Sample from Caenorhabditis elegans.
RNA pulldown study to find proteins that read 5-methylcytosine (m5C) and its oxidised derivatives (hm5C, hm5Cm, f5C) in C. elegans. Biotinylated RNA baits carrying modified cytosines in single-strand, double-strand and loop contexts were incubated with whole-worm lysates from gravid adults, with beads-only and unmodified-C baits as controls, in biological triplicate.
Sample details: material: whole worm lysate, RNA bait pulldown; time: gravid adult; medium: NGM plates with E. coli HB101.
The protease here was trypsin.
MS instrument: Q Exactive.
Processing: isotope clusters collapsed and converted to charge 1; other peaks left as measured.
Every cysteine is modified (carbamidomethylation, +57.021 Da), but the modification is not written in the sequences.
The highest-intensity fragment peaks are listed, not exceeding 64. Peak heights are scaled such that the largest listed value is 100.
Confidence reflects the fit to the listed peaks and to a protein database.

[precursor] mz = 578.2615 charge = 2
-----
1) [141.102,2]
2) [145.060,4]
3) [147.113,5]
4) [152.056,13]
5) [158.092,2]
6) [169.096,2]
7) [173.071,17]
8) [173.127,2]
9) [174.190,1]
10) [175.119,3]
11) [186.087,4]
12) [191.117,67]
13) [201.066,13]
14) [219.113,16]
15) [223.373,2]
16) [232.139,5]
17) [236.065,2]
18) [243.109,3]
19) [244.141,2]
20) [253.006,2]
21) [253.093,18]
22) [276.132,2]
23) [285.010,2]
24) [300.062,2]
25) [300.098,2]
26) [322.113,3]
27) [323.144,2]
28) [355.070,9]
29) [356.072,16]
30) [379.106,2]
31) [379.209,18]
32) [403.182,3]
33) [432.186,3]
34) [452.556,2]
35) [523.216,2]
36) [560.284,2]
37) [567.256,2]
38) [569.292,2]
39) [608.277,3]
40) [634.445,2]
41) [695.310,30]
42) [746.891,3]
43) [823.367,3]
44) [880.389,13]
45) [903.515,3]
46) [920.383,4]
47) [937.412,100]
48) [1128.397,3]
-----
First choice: AFGGQSNDFGR (prob. 0.99)
Calculated mass: 1154.5105 Da | Precursor mass error: -1.8 ppm | Bond coverage: 8 of 10 | Order not shown by the fragments: A1-F2, N7-D8
Fragment matches:
158.092  y1-17
175.119  y1
186.087  GQ internal
191.117  a2
219.113  b2
232.139  y2
243.109  GGQ internal
276.132  b3
379.209  y3
403.182  y7-18^2
432.186  y8-17^2
608.277  y5
695.310  y6
823.367  y7
880.389  y8
920.383  y9-17
937.412  y9